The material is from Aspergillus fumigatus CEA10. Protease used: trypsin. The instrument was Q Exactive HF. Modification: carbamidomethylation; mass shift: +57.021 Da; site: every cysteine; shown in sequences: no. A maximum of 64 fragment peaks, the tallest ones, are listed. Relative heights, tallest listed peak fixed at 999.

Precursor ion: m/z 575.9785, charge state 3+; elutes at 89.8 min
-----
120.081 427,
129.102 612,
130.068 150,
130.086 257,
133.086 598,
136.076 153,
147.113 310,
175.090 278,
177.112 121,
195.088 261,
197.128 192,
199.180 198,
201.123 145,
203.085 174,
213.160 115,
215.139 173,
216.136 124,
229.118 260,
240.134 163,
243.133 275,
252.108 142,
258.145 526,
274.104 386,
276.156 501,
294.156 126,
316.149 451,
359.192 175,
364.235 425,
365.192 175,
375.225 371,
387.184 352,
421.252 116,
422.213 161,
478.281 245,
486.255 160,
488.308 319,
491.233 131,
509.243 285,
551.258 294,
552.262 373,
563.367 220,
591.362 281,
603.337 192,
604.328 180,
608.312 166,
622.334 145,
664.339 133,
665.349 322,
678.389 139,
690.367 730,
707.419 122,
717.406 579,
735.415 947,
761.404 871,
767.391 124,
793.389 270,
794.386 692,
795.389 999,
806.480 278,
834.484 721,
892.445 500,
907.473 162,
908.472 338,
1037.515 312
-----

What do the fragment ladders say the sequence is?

The precursor sits at m/z 575.9785 with charge 3+, so the neutral mass is 1724.914 Da.

The y ions, taken from the C-terminus, build up from water plus a proton (19.018):
y1 147.113: +128.095 = K
y2 276.156: +129.043 = E
y3 375.225: +99.069 = V
y4 488.308: +113.083 = L/I
y5 603.337: +115.029 = D
y6 690.367: +87.030 = S
y7 761.404: +71.037 = A
y8 892.445: +131.041 = M
How far from the last y ion to MH+? 833.48 = a gap, not read here

Starting from a proton (1.007), the b series reads from the N-terminus:
b? 364.235: +363.228 = a gap, not read here
b? 421.252: +57.017 = G
b? 478.281: +57.029 = G
b? 591.362: +113.081 = L/I
b? 678.389: +87.027 = S
b? 735.415: +57.026 = G
b? 834.484: +99.069 = V

What the steps support is <363.228>GGLSGVMASDLVEK; they leave the rest open. Leu and Ile weigh the same, so both are written L.

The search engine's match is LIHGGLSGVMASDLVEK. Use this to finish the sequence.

The gap of 363.228 is LIH, calculated 363.227.
Peptide mass: 1724.913 Da (calculated).

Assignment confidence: 99%
Fragment matches:
y1-H2O+: 129.102
y2-NH3++: 130.068
y1-NH3+: 130.086
y1+: 147.113
internal MA-CO: 175.090
internal HG: 195.088
a2+: 199.180
internal LS: 201.123
internal MA: 203.085
internal LV: 213.160
internal DL: 229.118
internal HGG: 252.108
y2-H2O+: 258.145
internal ASD: 274.104
y2+: 276.156
internal SDL: 316.149
b3+: 364.235
internal IHGG: 365.192
y3+: 375.225
b4+: 421.252
b5+: 478.281
y4+: 488.308
a6+: 563.367
b6+: 591.362
y5+: 603.337
b7+: 678.389
y6+: 690.367
a8+: 707.419
b8-H2O+: 717.406
b8+: 735.415
y7+: 761.404
b9+: 834.484
y8+: 892.445